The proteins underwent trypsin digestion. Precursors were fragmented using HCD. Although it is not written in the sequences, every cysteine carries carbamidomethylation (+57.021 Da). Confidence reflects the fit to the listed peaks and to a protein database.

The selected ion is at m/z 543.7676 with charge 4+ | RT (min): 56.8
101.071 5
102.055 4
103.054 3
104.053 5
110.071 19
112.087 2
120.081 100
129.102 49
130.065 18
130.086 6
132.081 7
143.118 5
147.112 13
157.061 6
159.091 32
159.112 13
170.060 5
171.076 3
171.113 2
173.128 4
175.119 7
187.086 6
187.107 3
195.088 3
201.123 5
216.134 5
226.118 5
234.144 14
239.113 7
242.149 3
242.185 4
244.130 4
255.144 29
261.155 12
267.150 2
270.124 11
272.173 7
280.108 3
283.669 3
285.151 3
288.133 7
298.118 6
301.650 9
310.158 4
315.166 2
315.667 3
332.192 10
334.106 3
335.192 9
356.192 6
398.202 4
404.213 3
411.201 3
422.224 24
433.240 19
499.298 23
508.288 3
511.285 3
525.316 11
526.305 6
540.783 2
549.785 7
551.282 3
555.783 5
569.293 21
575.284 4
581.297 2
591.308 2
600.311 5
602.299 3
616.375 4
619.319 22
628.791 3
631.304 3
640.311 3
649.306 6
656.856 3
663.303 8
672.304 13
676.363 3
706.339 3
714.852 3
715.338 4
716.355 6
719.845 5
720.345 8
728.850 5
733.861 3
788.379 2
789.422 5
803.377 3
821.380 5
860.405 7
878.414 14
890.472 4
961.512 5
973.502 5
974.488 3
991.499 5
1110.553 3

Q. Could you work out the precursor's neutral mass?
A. 2171.041 Da, where the mass equals 4 times (m/z − 1.00728).

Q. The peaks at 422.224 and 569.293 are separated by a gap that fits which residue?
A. Peak-to-peak difference 147.069; matches phenylalanine (F), residue mass 147.068.

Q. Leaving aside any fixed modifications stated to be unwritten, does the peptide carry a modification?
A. Yes (oxidation on M5).

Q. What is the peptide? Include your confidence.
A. {"LKGEM[+15.9949]MDLQHGSLFFSTSK": "highly likely", "LKGEMM[+15.9949]DLQHGSLFFSTSK": "less likely"}
The doubt is over which residue is modified.

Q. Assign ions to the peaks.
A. y1 = 147.112 | y2 = 234.144 | y3 = 335.192 | y4 = 422.224 | y5 = 569.293 | y5^2+ = 285.151 | y6 = 716.355 | y9 = 973.502 | y10 = 1110.553 | y10^2+ = 555.783 | y12^2+ = 676.363 | y13^2+ = 733.861 | b2 = 242.185 | b5 = 575.284 | b11^2+ = 628.791 | b12^2+ = 672.304 | b13^2+ = 728.850 | y1-H2O = 129.102 | y1-NH3 = 130.086 | y2-H2O = 216.134 | y4-H2O = 404.213 | y5-H2O = 551.282 | b5-CH4SO = 511.285 | b12-H2O^2+ = 663.303 | b13-H2O^2+ = 719.845 | b13-NH3^2+ = 720.345 | int. KGE = 315.166 | int. GEM[+15.9949] = 334.106 | imm Q = 101.071 | imm E = 102.055 | imm M = 104.053 | imm H = 110.071 | imm F = 120.081